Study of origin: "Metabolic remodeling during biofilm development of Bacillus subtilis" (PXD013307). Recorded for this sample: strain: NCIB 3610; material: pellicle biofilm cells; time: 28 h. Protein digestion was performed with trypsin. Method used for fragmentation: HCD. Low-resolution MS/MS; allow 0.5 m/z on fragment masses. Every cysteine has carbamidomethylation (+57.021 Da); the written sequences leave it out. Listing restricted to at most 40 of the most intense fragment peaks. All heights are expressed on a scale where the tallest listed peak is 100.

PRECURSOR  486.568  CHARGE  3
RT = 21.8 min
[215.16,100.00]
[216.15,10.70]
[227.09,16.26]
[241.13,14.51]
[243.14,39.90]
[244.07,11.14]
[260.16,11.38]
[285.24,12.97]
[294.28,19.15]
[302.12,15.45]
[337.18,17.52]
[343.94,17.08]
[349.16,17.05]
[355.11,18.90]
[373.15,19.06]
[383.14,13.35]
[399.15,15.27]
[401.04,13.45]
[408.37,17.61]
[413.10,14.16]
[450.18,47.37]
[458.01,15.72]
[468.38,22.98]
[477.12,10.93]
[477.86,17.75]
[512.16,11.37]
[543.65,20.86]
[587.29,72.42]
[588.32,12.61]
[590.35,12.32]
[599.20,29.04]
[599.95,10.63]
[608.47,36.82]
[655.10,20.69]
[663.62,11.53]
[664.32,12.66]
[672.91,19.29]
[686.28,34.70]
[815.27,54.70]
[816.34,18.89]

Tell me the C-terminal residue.
Arginine, i.e. R.

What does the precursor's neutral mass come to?
1456.682 Da. Working: subtract the proton mass 1.00728 from the m/z, then multiply by 3.

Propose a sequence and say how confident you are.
{"LEEDGVEVHTSSR": "near certain, 99%"}

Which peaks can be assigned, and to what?
349.16 -> y3 +SSR; 450.18 -> y4 +T; 587.29 -> y5 +H; 294.28 -> y5 2+; 686.28 -> y6 +V; 343.94 -> y6 2+; 815.27 -> y7 +E; 408.37 -> y7 2+; 458.01 -> y8 2+ +V; 543.65 -> y10 2+ +DG; 608.47 -> y11 2+ +E; 672.91 -> y12 2+ +E; 243.14 -> b2 +LE; 215.16 -> a2; 599.20 -> b11 2+ or y11-H2O 2+; 588.32 -> y5 isotope; 816.34 -> y7 isotope

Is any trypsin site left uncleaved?
Zero missed sites.

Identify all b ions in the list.
b2.

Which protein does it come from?
Dihydrolipoyl dehydrogenase (acoL, O34324), residues 221 to 233.